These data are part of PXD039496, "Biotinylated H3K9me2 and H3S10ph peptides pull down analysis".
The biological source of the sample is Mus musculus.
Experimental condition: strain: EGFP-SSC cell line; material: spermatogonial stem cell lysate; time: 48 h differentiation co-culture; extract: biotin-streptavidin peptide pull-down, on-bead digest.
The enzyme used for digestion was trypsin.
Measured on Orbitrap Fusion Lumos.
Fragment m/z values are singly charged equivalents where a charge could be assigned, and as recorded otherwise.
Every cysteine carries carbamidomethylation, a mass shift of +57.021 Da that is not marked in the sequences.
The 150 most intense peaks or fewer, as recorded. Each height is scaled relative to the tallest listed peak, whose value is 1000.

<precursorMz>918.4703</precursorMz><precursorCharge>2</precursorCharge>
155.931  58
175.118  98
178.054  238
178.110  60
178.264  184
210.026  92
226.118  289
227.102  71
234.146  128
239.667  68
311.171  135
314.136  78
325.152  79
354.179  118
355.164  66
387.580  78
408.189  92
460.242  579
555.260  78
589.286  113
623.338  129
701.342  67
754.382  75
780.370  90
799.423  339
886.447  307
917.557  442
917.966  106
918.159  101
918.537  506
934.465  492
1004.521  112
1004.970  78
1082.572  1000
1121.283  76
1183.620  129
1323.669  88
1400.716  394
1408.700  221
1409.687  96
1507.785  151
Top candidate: LSQVN(-17.03)GATPVSPIEPESK (prob. 70%); none of these (prob. 30%)
Measured neutral mass: 1834.926 Da
Fragment matches:
234.146: y2 +SK
460.242: y4 +PE
589.286: y5 +E
799.423: y7 +PI
886.447: y8 +S
1082.572: y10 +PV
1183.620: y11 +T
1408.700: y14 +N(-17.03)GA
1507.785: y15 +V
754.382: b8
311.171: b3-H2O
227.102: internal EP
314.136: internal PES
325.152: internal QVN(-17.03)
623.338: internal PVSPIE